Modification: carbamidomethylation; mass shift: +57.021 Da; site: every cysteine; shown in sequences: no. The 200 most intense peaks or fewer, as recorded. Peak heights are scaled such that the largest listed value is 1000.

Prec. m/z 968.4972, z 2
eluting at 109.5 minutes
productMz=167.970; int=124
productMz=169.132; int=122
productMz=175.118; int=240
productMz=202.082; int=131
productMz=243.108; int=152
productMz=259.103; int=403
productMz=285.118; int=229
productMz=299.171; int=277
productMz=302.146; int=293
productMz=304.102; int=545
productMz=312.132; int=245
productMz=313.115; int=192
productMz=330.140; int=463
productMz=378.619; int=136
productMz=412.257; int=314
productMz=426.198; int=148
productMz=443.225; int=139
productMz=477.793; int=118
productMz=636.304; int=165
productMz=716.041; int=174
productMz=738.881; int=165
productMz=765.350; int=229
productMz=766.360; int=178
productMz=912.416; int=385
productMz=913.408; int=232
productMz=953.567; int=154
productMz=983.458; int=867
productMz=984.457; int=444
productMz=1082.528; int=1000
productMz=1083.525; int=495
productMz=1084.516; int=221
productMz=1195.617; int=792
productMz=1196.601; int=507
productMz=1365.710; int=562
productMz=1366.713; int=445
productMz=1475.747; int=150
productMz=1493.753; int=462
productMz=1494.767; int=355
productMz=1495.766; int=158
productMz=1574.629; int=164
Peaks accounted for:
175.118 y1 +R
636.304 y5
765.350 y6 +E
912.416 y7 +F
983.458 y8 +A
1082.528 y9 +V
1195.617 y10 +I
1365.710 y11 +K(+42.01)
1493.753 y12 +Q
202.082 b2 +SN
259.103 b3 +G
330.140 b4 +A
443.225 b5 +I
1475.747 y12-18
738.881 y12-17(2+)
312.132 b4-18
313.115 b4-17
426.198 b5-17
302.146 a4
243.108 internal NGA
299.171 internal QK(+42.01)
412.257 internal IQK(+42.01)
766.360 y6 isotope
984.457 y8 isotope
1083.525 y9 isotope
1366.713 y11 isotope
1494.767 y12 isotope
1495.766 y12 2nd isotope
Peptide: SNGAIQK(+42.01)IVAFENAFER [0.99]
Chemical formula: C86H134N24O27
Intensity explained: 78%
Cleavages seen: 12 of 16
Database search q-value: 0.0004
Protein: General vesicular transport factor p115 (Uso1, Q9Z1Z0)
Residues: 196-212
Neutral mass: 1934.980 Da
Order not shown by the fragments: S1-N2, N13-E16

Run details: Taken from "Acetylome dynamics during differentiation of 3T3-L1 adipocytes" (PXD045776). This sample is of Mus musculus origin. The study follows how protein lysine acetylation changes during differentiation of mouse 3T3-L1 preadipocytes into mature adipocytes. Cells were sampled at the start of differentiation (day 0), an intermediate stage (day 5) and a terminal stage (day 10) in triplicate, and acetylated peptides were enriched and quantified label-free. The sample: strain: 3T3-L1; material: differentiating adipocyte cells; extract: acetyl-lysine peptide immunoaffinity enrichment. Protease for the digest: trypsin. Instrument of acquisition: Q Exactive HF.